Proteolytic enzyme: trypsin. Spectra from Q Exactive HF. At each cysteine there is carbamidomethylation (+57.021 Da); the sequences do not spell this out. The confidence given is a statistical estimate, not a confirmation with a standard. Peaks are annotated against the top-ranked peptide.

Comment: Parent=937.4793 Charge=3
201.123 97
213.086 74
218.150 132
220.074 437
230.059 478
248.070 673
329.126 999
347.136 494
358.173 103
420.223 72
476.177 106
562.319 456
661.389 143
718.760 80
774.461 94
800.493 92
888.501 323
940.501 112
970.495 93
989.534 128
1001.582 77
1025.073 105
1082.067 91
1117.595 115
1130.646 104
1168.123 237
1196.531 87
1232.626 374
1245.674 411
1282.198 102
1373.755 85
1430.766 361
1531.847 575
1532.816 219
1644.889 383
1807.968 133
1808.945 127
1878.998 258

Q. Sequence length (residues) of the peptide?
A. The peptide has 27 residues.

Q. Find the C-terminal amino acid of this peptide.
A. Lysine, written K.

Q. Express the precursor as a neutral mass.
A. The expression (m/z − 1.00728) × 3 evaluates to 2809.416 Da.

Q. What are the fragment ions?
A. 218.150 is y2 +AK, 562.319 is y6, 661.389 is y7 +V, 774.461 is y8 +L, 888.501 is y9 +N, 1001.582 is y10 +I, 1130.646 is y11 +E, 1245.674 is y12 +D, 1373.755 is y13 +K, 1430.766 is y14 +G, 1531.847 is y15 +T, 1644.889 is y16 +L, 1807.968 is y17 +Y, 1878.998 is y18 +A, 989.534 is y19++ +V, 1025.073 is y20++ +A, 1082.067 is y21++ +N, 1117.595 is y22++ +A, 1168.123 is y23++ +T, 1232.626 is y24++ +E, 1282.198 is y25++ +V, 248.070 is b2 +CS, 347.136 is b3 +V, 476.177 is b4 +E, 201.123 is y2-NH3, 230.059 is b2-H2O, 329.126 is b3-H2O, 220.074 is a2

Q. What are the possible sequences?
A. CSVETANAVAYLTGKDEINLVGSTVAK (firm, 99%)

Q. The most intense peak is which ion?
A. m/z 329.126: b3-H2O, the first 3 residues (CSV), charge 1+ after loss of water.